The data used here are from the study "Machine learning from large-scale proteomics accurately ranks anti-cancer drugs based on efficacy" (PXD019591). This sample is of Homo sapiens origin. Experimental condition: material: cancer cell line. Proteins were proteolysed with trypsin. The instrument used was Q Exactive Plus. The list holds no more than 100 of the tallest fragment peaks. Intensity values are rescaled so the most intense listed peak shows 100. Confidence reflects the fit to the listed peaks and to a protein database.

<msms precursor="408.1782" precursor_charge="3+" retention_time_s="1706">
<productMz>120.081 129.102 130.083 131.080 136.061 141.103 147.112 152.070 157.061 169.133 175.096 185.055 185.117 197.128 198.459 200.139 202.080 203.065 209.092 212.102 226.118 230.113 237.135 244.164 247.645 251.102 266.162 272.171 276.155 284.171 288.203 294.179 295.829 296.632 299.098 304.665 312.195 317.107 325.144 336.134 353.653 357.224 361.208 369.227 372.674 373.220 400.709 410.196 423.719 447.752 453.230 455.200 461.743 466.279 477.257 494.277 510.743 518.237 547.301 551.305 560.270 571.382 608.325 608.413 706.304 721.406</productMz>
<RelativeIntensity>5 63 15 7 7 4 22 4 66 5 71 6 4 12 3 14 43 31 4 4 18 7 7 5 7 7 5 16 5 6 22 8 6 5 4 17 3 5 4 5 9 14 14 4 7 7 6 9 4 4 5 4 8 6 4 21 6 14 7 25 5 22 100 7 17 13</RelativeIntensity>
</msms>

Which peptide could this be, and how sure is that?
SDSNLGGHS(ph)IR
Conf.: 99%
Other contenders: nothing close

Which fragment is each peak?
288.20 [y2]; 455.20 [y3]; 296.63 [y4^2]; 325.14 [y5^2]; 706.30 [y6]; 353.65 [y6^2]; 410.20 [y7^2]; 510.74 [y9^2]; 203.07 [b2]; 357.22 [y3-98]; 494.28 [y4-98]; 247.65 [y4-98^2]; 551.31 [y5-98]; 276.16 [y5-98^2]; 608.33 [y6-98]; 304.67 [y6-98^2]; 721.41 [y7-98]; 361.21 [y7-98^2]; 461.74 [y9-98^2]; 185.06 [b2-18]; 299.10 [internal-DSN-18]; 317.11 [internal-DSN]

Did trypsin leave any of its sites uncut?
No site was missed.

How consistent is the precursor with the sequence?
Calculated m/z 408.1786 implies an error of -0.9 ppm.

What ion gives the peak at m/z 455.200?
The peak at m/z 455.200 belongs to y3, i.e. the last 3 residues (SIR), charge 1+.